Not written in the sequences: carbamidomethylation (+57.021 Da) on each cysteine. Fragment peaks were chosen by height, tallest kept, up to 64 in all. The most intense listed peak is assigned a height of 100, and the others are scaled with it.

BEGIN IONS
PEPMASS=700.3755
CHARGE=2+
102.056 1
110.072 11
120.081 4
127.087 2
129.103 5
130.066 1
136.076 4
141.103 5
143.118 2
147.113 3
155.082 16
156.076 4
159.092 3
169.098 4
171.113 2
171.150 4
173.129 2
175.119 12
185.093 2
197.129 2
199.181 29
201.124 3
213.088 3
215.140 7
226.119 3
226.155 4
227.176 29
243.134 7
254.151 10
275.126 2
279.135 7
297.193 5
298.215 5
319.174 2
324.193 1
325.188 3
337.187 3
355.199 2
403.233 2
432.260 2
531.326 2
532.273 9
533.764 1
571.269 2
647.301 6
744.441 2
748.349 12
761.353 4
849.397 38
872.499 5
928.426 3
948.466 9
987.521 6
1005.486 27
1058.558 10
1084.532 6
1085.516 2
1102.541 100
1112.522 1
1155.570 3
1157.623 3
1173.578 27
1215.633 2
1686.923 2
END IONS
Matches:
1) LIAPGVTTDELDR	99%
Modified residues: none; Monoisotopic mass: 1398.7355 Da; Precursor error: +0.7 ppm; Cleavages seen: 10 of 12; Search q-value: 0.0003
Peaks accounted for: 102.06 = E immonium, 127.09 = internal PG-CO, 141.10 = internal AP-CO, 155.08 = internal PG, 169.10 = internal AP, 173.13 = internal VT-CO, 175.12 = y1, 199.18 = a2, 201.12 = internal VT, 215.14 = internal EL-CO, 226.12 = internal APG, 227.18 = b2, 243.13 = internal EL, 254.15 = internal PGV, 298.22 = b3, 325.19 = internal APGV, 355.20 = internal PGVT, 403.23 = y3, 532.27 = y4, 647.30 = y5, 748.35 = y6, 849.40 = y7, 948.47 = y8, 1005.49 = y9, 1084.53 = y10-H2O, 1085.52 = y10-NH3, 1102.54 = y10, 1155.57 = y11-H2O, 1173.58 = y11

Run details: This one is from Streptomyces rimosus subsp. rimosus. Recorded for this sample: material: cells. Digestion was done with trypsin. The instrument in this experiment was Q Exactive HF. Multiply charged fragments may be listed at their singly charged m/z, since the data were charge-deconvoluted.